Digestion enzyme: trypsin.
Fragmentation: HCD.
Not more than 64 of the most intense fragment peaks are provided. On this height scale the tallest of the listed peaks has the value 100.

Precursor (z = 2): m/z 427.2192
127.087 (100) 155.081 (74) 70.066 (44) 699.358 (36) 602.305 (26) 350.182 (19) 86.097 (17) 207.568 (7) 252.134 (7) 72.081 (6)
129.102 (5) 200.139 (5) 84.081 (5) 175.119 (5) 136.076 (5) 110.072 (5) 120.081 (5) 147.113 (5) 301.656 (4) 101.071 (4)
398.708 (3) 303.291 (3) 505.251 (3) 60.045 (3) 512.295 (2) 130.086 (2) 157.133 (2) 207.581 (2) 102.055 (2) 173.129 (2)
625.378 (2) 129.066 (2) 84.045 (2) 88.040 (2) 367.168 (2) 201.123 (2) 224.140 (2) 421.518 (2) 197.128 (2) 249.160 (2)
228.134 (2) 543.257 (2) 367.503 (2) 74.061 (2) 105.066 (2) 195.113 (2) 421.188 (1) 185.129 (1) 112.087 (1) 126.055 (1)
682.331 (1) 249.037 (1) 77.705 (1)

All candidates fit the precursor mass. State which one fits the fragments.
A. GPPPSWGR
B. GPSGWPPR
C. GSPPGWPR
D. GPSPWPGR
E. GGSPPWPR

Answer: A

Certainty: 98%
Fragment matches: 175.119 y(1); 505.251 y(4); 602.305 y(5); 301.656 y(5)^2+; 699.358 y(6); 350.182 y(6)^2+; 398.708 y(7)^2+; 155.081 b(2); 252.134 b(3); 682.331 y(6)-NH3; 127.087 a(2); 224.140 a(3); 195.113 internal PP; 60.045 Imm-S; 70.066 Imm-P; 112.087 Imm-R-NH3